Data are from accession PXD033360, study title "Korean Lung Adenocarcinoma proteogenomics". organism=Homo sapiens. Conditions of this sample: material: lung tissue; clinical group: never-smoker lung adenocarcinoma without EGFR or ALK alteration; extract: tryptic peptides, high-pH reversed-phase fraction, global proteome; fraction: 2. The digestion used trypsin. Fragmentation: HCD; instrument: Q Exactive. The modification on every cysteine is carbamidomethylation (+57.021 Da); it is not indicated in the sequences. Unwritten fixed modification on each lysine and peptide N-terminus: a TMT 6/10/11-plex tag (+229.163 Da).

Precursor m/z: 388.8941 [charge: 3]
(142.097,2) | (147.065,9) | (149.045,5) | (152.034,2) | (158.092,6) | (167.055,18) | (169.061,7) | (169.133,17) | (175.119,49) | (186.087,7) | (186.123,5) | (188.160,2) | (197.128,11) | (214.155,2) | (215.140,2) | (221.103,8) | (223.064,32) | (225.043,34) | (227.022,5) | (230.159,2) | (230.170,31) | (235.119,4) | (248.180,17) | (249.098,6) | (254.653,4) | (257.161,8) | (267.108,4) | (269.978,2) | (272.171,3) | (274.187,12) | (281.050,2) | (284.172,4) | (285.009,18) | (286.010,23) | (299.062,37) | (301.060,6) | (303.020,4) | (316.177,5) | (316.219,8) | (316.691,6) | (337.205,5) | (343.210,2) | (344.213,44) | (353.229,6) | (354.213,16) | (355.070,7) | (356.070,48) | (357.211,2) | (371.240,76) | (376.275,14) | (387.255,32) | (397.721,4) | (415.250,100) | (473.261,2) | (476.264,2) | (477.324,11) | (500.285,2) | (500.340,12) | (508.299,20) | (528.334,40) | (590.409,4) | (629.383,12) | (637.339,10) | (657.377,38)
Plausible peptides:
1) NAIEHPVR	0.99
Formula: C48[13C]4H86N15[15N]O14 | Calculated mass: 1163.6614 Da | Precursor mass error: -0.8 ppm | Bonds covered: 7 of 7 | Observed mass: 1163.660 Da
Assignments:
175.119,y1
274.187,y2
371.240,y3
186.123,y3^2
508.299,y4
254.653,y4^2
637.339,y5
344.213,b1
415.250,b2
528.334,b3
657.377,b4
397.721,b5^2
158.092,y1-17
257.161,y2-17
353.229,y3-18
354.213,y3-17
316.219,a1
387.255,a2
500.340,a3
629.383,a4
169.133,internal PV-28
197.128,internal PV
235.119,internal HP
249.098,internal EH-18
267.108,internal EH
230.170,intact tag